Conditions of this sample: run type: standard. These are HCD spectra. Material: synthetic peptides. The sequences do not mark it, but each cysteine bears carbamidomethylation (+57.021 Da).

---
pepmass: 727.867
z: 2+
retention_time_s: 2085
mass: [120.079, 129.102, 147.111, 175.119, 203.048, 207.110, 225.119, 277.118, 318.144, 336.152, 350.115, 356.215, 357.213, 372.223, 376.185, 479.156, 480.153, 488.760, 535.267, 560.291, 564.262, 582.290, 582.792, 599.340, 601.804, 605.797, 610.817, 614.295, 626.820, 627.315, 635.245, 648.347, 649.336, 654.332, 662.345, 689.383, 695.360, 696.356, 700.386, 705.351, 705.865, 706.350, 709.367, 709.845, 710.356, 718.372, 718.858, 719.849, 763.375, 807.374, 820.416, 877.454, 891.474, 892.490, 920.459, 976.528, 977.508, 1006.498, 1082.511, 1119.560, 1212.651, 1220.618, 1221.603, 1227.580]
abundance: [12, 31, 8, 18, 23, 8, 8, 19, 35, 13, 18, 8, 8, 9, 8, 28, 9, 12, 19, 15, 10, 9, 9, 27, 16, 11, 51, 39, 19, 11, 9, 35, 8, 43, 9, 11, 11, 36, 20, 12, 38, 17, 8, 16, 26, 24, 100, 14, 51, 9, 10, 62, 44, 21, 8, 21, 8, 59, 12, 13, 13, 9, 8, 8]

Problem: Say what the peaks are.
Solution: 175.119 -> y1 +R, 535.267 -> y4 +SCL, 648.347 -> y5 +I, 763.375 -> y6 +D, 891.474 -> y7 +K, 1006.498 -> y8 +D, 560.291 -> y9²⁺ +L, 1220.618 -> y10 +T, 610.817 -> y10²⁺, 654.332 -> y11²⁺ +S, 336.152 -> b3 +FST, 564.262 -> b5 +LD, 807.374 -> b7 +KD, 920.459 -> b8 +I, 601.804 -> y10-H2O²⁺, 318.144 -> b3-H2O, 207.110 -> a2, 718.858 -> precursor-H2O²⁺, 357.213 -> internal LDK, 120.079 -> imm(F)

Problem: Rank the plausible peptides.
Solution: FSTLDKDISCLR
Match confidence: 0.99
Other candidates: n/a

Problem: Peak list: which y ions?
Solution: y1, y4, y5, y6, y7, y8, y9, y10 and y11.

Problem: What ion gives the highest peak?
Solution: That's precursor-H2O²⁺ at m/z 718.858, in other words the whole peptide after loss of water.